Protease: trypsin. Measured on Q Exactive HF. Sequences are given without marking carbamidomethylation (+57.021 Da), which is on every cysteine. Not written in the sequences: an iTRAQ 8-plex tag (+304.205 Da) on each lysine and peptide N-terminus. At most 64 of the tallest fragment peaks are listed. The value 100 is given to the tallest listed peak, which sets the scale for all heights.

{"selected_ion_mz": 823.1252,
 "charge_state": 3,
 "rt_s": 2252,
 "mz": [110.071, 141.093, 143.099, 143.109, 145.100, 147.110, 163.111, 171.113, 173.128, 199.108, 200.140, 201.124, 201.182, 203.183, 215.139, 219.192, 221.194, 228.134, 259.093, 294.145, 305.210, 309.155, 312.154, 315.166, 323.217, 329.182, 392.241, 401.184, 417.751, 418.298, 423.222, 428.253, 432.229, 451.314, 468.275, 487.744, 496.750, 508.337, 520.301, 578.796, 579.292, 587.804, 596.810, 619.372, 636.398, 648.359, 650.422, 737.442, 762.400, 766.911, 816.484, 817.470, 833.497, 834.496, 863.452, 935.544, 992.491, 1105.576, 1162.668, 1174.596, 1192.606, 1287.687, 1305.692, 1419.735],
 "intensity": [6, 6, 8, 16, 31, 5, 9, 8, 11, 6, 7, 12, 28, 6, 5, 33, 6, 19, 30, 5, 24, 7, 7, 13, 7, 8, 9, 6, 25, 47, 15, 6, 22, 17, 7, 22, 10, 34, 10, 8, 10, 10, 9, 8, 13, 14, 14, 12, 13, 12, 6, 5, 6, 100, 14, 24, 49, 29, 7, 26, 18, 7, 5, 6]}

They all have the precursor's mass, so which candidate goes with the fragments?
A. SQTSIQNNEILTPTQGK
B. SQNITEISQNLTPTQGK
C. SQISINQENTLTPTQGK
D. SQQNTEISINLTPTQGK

Result: D, SQQNTEISINLTPTQGK. Counting the matched b and y ions gives 11 for A, 13 for B, 12 for C and 19 for D.

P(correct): 0.99
Fragment annotation: 834.496 = y5, 992.491 = b6, 508.337 = y2, 1105.576 = b7, 1174.596 = b8-H2O, 417.751 = y5++, 935.544 = y6, 305.210 = whole tag, 228.134 = internal-IN, 1192.606 = b8, 451.314 = y1, 863.452 = b5, 648.359 = b3, 315.166 = internal-SIN, 636.398 = y3, 762.400 = b4, 737.442 = y4, 201.124 = internal-IS, 173.128 = internal-IS-CO, 520.301 = b2, 392.241 = b1, 619.372 = y3-NH3, 329.182 = internal-NLT, 171.113 = internal-TP-CO, 1162.668 = y8, 468.275 = y6++, 1287.687 = b9-H2O, 200.140 = internal-IN-CO, 1419.735 = b10, 199.108 = internal-TP, 816.484 = y5-H2O, 1305.692 = b9, 817.470 = y5-NH3, 215.139 = internal-LT